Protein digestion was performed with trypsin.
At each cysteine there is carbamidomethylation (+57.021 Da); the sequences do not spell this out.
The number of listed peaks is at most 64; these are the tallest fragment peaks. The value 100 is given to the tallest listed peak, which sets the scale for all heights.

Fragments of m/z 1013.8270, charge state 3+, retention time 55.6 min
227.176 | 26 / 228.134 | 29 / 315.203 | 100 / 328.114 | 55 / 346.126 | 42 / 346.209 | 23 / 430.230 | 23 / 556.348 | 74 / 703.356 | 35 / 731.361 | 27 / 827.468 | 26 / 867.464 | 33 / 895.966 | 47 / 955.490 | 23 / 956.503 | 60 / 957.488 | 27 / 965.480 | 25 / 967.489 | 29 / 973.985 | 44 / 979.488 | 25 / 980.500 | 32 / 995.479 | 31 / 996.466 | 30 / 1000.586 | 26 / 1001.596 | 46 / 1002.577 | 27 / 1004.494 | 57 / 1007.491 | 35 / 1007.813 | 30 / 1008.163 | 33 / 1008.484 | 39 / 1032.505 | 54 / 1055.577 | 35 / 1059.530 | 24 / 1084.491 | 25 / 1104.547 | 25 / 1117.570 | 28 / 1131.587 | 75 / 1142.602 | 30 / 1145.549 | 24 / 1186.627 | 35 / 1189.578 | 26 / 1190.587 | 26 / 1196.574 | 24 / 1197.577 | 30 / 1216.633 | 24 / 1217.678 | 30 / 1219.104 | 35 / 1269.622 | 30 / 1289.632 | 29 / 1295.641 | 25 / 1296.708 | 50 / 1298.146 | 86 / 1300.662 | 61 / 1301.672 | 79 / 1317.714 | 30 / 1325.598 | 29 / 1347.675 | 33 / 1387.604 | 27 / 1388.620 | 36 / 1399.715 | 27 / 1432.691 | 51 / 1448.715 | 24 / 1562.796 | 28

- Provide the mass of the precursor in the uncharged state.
  The expression (m/z − 1.00728) × 3 evaluates to 3038.459 Da.

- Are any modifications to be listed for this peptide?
  No modification to report.

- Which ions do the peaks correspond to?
  315.203 (y_3 +PAK), 430.230 (y_4 +D), 827.468 (y_8), 956.503 (y_9 +E), 1055.577 (y_10 +V), 1186.627 (y_11 +M), 1300.662 (y_12 +N), 1399.715 (y_13 +V), 1562.796 (y_14 +Y), 967.489 (y_17²⁺ +NEK), 1059.530 (y_19²⁺ +AL), 1190.587 (y_21²⁺ +FD), 1219.104 (y_22²⁺ +G), 1269.622 (y_23²⁺ +T), 1298.146 (y_24²⁺ +G), 1347.675 (y_25²⁺ +V), 346.126 (b_3 +ESE), 1289.632 (y_24-NH3²⁺), 328.114 (b_3-H2O), 1007.813 (parent-H2O³⁺), 1008.163 (parent-NH3³⁺), 1301.672 (y_12 M+1)

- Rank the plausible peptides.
  1. ESEVGTGFDALNEKYVNMVENGILDPAK (0.99)

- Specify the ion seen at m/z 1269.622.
  That peak, m/z 1269.622, is y_23²⁺: the last 23 residues (TGFDALNEKYVNMVENGILDPAK), charge 2+.

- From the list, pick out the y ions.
  y3, y4, y8, y9, y10, y11, y12, y13, y14, y17, y19, y21, y22, y23, y24 and y25.

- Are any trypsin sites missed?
  Missed sites: 1, after K14.

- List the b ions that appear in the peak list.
  b3.